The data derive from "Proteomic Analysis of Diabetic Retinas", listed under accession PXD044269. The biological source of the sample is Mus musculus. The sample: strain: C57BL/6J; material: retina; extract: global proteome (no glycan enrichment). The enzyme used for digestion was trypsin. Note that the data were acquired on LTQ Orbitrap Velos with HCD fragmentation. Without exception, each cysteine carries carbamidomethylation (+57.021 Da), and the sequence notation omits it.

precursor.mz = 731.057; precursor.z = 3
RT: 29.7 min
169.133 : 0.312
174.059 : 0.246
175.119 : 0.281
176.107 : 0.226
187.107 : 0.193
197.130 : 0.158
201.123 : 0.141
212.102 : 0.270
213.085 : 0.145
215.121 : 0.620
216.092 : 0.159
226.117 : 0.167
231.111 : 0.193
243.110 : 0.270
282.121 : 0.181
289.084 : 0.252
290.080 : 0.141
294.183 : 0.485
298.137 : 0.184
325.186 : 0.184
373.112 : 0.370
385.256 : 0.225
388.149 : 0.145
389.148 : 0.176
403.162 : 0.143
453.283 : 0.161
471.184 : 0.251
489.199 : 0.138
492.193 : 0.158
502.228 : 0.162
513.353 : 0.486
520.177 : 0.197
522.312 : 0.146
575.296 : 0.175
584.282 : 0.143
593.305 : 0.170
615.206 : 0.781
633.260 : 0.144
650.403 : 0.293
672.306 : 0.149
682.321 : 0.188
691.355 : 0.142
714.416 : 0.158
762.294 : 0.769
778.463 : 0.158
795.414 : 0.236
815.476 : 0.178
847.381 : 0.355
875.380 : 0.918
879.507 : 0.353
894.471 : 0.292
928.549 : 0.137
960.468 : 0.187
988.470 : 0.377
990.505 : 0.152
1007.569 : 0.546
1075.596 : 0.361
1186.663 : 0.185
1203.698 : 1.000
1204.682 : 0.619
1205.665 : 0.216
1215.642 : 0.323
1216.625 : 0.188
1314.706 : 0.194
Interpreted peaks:
  513.353 y4
  650.403 y5 +H
  778.463 y6 +Q
  879.507 y7 +T
  1007.569 y8 +Q
  1203.698 y10 +PV
  762.294 b6
  875.380 b7 +L
  988.470 b8 +I
  1186.663 y10-NH3
  197.130 b2-CH4SO
  294.183 b3-CH4SO
  847.381 a7
  960.468 a8
  325.186 internal-PVQ
  691.355 internal-PVQTQH
Peptide candidates: {"M[Oxidation]IPCD[Dehydrated]FLIPVQTQHPIRK": 0.35}
Measured neutral mass: 2190.149 Da